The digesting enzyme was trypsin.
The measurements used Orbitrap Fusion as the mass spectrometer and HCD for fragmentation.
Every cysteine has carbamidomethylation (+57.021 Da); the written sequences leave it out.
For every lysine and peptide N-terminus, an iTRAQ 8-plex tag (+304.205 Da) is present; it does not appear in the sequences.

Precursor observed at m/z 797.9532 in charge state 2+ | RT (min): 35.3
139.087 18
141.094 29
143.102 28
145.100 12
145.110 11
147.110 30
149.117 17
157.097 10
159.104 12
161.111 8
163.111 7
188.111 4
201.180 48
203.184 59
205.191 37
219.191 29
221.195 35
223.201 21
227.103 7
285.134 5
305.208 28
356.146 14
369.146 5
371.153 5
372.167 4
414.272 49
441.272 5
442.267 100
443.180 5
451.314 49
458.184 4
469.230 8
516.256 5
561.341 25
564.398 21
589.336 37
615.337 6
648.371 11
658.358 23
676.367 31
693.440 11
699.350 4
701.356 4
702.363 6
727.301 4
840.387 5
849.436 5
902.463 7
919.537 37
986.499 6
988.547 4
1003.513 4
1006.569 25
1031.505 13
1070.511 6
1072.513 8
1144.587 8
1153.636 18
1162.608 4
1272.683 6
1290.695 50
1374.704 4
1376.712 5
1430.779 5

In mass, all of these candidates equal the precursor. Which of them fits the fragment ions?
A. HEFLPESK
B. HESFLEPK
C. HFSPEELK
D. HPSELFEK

Best fit: C
Series b and y, matched ions: 4 for A, 5 for B, 13 for C and 4 for D.

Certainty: 99%
Peak labels: int. PE at 227.103; int. PEE at 356.146; a1 at 414.272; b1 at 442.267; y1 at 451.314; int. PEEL at 469.230; b6++ at 516.256; a2 at 561.341; y2 at 564.398; b2 at 589.336; a3 at 648.371; b3-H2O at 658.358; b3 at 676.367; y3 at 693.440; b5 at 902.463; y5 at 919.537; y6-H2O at 988.547; a6 at 1003.513; y6 at 1006.569; b6 at 1031.505; b7 at 1144.587; y7 at 1153.636